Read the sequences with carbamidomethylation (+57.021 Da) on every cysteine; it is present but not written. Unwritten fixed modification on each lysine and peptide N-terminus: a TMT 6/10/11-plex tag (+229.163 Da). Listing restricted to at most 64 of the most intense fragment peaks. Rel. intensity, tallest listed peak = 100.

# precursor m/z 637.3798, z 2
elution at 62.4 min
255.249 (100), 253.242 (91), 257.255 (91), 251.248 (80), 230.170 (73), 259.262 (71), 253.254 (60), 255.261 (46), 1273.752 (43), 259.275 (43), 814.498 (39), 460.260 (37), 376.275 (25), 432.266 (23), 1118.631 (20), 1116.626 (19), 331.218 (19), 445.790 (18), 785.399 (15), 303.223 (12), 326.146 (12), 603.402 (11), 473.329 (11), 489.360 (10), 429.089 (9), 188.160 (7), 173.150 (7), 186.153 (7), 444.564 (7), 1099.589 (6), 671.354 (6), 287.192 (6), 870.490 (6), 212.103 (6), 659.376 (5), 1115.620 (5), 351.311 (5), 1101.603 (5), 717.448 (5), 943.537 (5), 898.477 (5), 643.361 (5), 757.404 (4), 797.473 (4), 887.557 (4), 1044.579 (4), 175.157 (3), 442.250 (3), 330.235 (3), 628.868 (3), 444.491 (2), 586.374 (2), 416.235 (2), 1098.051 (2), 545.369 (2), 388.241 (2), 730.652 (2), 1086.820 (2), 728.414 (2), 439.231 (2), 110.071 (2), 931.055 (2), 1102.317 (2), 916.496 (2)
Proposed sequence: TEPNNLK
ID confidence: confident, 99%
Alternatives: n/a
Elemental formula: C50[13C]8H98N12[15N]2O17; Theoretical neutral mass: 1272.7443 Da; Precursor mass error: +0.5 ppm; Bonds covered: 6 of 6; From protein: Large ribosomal subunit protein eL28 (A0A3Q2DKE8); Residues: 27-33; Observed mass: 1272.745 Da
Labelled peaks: tag ion at 230.170, a1 at 303.223, b1 at 331.218, y1 at 376.275, a2 at 432.266, b2-H2O at 442.250, b2 at 460.260, y2 at 489.360, y3-NH3 at 586.374, y3 at 603.402, precursor-NH3++ at 628.868, a4 at 643.361, b4 at 671.354, y4 at 717.448, a5 at 757.404, b5 at 785.399, y5-NH3 at 797.473, y5 at 814.498, a6 at 870.490, b6 at 898.477, y6 at 943.537, precursor at 1273.752

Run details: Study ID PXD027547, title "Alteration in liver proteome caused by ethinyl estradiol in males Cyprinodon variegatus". The sample was taken from Cyprinodon variegatus. Recorded for this sample: run type: fraction series; material: liver; sex: male; TMT mix: 5 ethinyl estradiol 100 ng/L pools and 5 solvent control (DMSO) pools; time: 7 days exposure. The digestion used trypsin. Run on LTQ Orbitrap Elite.